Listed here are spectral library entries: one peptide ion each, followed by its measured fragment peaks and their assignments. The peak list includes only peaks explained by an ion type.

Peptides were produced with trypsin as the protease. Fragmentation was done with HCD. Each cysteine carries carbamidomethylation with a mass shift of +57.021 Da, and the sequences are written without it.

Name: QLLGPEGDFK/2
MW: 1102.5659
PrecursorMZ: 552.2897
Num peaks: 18
101.071 14 a1
102.055 10 imm(E)
120.081 100 imm(F)
129.102 58 y1-H2O
130.086 30 y1-NH3
147.113 52 y1
214.155 37 a2
224.139 23 b2-H2O
242.149 16 b2
294.181 36 y2
346.668 12 y6++
399.151 13 internal PEGD
466.230 17 y4
543.283 21 prec-H2O++
692.318 22 y6
749.347 58 y7
792.389 22 b8-H2O
862.434 45 y8
Posterior probability: 0.99

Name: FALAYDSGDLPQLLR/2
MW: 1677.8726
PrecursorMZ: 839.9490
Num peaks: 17
120.080 100 imm(F)
136.076 47 imm(Y)
175.119 28 y1
185.127 17 internal AL
191.118 34 a2
219.113 84 b2
288.204 25 y2
332.196 60 b3
350.135 20 internal AYD
403.236 22 b4
626.395 72 y5
739.480 60 y6
911.534 21 y8
998.554 68 y9
1113.576 57 y10
1276.656 98 y11
1347.684 32 y12
Posterior probability: 0.99

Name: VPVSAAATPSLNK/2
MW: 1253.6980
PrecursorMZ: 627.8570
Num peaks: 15
129.102 100 y1-H2O
130.087 13 y1-NH3
147.112 35 y1
169.133 44 a2
197.128 50 b2
261.158 10 y2
284.163 12 internal PVS
558.321 25 y5
578.327 16 y12++
659.375 9 y6
730.420 12 y7
801.446 19 y8
872.485 15 y9
959.516 51 y10
1058.585 20 y11
Posterior probability: 0.99